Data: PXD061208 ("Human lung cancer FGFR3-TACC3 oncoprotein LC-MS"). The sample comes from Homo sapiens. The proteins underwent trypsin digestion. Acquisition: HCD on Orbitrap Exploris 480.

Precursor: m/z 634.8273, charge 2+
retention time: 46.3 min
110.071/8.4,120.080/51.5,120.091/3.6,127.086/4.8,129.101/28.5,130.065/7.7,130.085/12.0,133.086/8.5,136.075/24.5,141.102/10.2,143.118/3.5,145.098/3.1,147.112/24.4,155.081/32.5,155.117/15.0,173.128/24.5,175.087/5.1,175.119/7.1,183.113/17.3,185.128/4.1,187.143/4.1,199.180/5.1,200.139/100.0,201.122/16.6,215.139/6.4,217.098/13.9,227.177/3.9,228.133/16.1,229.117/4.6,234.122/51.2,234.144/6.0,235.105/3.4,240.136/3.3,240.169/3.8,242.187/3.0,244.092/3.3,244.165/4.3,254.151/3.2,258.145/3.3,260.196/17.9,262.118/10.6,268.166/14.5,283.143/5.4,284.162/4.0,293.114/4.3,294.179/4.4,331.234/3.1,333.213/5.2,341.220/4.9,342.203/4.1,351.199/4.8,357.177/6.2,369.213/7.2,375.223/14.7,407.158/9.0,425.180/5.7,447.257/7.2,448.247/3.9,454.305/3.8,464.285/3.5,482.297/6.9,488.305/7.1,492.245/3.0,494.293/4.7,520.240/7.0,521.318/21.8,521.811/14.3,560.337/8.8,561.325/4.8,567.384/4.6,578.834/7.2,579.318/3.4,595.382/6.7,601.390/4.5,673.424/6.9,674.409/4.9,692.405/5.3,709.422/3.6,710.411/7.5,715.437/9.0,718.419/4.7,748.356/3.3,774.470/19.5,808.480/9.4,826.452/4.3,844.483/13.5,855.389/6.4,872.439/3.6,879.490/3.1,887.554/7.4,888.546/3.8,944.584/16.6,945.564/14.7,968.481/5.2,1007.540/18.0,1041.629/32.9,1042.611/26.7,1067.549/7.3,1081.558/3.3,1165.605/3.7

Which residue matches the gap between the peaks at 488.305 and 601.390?
The residue mass of leucine or isoleucine (L/I) is 113.084, which matches the gap of 113.085.

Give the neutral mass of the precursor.
From (m/z − 1.00728) × 2 we get 1267.640 Da.

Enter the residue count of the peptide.
Number of residues: 10.

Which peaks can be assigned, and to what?
imm F (120.080), y1-H2O (129.101), y1-NH3 (130.085), imm Y (136.075), y1 (147.112), a2 (234.122), y2-H2O (242.187), y2 (260.196), b2 (262.118), int NLI (341.220), int LID (342.203), int ENL (357.177), y3 (375.223), int YEN (407.158), b3 (425.180), y4 (488.305), int YENL (520.240), y5 (601.390), y6 (715.437), y7 (844.483), y8 (1007.540)

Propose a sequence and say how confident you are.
{"NFYENLIDLK": "high, 99%"}
Probable second peptide in the scan: NIPGITLLNVSK, 2+, precursor 634.88. Ions: b2 (228.133), y2 (234.144), y3 (333.213), y4 (447.257), y5 (560.337), y6 (673.424), b7 (709.422), y7 (774.470), y8 (887.554), y10 (1041.629)